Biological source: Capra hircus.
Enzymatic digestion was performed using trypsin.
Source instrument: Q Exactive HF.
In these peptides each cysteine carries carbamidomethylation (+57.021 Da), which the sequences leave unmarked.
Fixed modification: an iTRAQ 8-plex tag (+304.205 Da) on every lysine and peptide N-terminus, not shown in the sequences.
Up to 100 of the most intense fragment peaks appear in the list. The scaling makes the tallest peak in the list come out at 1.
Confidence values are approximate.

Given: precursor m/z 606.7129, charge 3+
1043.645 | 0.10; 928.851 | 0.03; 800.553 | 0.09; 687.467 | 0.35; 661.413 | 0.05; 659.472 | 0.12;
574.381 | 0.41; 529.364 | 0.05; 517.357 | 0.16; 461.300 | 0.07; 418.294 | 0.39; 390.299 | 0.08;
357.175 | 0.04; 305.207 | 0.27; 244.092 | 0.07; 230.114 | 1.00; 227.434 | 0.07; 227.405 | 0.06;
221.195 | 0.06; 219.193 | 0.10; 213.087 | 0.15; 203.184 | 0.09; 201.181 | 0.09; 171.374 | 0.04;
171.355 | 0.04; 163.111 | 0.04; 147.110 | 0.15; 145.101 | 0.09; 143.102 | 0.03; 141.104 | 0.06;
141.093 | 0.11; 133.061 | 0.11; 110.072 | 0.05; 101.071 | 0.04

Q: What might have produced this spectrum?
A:
#1 IVGLIQDLKPN - 0.99

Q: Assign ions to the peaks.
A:
mz,ion
101.071,imm(Q)
133.061,y1
213.087,y2-NH3
230.114,y2
244.092,int QD
357.175,int IQD
390.299,a1
418.294,b1
517.357,b2
574.381,b3
659.472,a4
661.413,int DLK
687.467,b4
800.553,b5
1043.645,b7

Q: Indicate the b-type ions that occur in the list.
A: b1, b2, b3, b4, b5 and b7.

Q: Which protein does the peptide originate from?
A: Thyroxine-binding globulin (SERPINA7, A0A452EC15), residues 207 to 217.

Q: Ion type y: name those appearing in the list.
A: y1 and y2.

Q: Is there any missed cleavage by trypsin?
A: None.